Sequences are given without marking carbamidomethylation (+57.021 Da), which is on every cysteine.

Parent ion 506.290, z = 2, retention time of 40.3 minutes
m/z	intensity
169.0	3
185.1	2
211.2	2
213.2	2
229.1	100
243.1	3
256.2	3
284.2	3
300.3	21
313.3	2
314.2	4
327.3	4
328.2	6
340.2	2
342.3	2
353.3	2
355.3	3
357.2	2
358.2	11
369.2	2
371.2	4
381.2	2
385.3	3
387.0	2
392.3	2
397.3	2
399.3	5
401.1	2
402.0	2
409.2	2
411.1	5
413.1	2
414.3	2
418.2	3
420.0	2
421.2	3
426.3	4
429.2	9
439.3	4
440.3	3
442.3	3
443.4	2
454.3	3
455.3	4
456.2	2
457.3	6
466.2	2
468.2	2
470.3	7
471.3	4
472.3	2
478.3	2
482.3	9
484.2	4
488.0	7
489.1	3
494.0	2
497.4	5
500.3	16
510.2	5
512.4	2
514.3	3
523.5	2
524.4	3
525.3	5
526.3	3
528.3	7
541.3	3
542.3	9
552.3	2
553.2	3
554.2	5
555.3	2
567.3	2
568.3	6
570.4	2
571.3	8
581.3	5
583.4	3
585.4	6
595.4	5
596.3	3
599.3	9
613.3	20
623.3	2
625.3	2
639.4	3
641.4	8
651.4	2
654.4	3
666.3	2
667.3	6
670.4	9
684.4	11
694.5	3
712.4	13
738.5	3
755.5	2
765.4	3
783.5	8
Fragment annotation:
mz,ion
229.1,y2
300.3,y3
399.3,y4
512.4,y5
256.2,b3
385.3,b4
500.3,b5
613.3,b6
712.4,b7
783.5,b8
211.2,y2-H2O
482.3,b5-H2O
595.4,b6-H2O
765.4,b8-H2O
357.2,a4
684.4,a7
Peptide candidates:
- AALEDLVAPL (almost certain, 99%)
Bond coverage: 6 of 9 | Order not fixed by the main ion series: A1-L3, P9-L10

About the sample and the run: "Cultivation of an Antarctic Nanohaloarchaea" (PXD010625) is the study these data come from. Digested with trypsin. Source instrument: Orbitrap Fusion Lumos. Fragment tolerance: 0.5 m/z.